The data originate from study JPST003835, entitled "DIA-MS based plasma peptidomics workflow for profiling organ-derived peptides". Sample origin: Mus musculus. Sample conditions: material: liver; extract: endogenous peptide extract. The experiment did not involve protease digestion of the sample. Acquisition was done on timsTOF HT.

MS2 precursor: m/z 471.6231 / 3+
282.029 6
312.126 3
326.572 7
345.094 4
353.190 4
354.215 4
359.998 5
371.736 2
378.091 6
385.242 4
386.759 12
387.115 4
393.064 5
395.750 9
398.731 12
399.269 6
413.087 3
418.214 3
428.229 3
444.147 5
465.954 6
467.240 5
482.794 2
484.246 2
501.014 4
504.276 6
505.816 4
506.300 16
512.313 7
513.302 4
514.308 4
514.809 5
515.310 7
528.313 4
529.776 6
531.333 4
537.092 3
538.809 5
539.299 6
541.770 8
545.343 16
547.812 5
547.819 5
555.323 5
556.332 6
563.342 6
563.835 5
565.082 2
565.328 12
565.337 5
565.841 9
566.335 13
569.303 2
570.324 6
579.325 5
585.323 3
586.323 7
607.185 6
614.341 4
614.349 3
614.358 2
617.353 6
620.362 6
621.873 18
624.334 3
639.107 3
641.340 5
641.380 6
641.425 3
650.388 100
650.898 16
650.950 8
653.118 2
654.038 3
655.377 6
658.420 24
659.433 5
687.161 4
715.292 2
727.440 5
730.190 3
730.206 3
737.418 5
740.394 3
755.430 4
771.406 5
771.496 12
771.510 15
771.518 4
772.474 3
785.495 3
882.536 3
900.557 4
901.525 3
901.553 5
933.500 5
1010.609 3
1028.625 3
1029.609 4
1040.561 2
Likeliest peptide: LGLTQELIERLK [firm]
Mods: none
Error: +5.4 ppm
Bonds covered: 8 of 11
Assigned peaks: b4 = 385.24; y3-NH3 = 399.27; parent-NH3 3+ = 465.95; y8-NH3 2+ = 506.30; b5 = 513.30; y8 2+ = 514.81; y4-NH3 = 528.31; y4 = 545.34; y9-H2O 2+ = 556.33; y9 2+ = 565.33; y10 2+ = 621.87; b6-H2O = 624.33; y11-H2O 2+ = 641.38; y11 2+ = 650.39; y5 = 658.42; a7 = 727.44; b7-H2O = 737.42; b7 = 755.43; y6 = 771.51; y7-H2O = 882.54; y7 = 900.56; y8-H2O = 1010.61; y8 = 1028.63